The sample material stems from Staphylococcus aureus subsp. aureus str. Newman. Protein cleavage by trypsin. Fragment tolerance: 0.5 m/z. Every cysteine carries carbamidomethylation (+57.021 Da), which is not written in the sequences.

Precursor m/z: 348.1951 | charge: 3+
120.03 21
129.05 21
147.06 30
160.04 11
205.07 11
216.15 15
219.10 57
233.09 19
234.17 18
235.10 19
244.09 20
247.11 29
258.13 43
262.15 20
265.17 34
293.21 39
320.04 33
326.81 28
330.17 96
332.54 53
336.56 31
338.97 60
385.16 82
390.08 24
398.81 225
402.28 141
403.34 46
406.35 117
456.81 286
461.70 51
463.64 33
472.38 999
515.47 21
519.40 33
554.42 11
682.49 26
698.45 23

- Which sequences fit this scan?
  VFNYFKPK (0.99)

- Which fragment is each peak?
  y1 147.06; y2 244.09; y4 519.40; y5 682.49; y6 2+ 398.81; y7 2+ 472.38; b2 247.11; y1-H2O 129.05; a2 219.10; immonium F 120.03

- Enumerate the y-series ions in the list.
  y1, y2, y4, y5, y6 and y7.

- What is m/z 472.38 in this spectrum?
  m/z 472.38 represents y7 2+, namely the last 7 residues (FNYFKPK), charge 2+.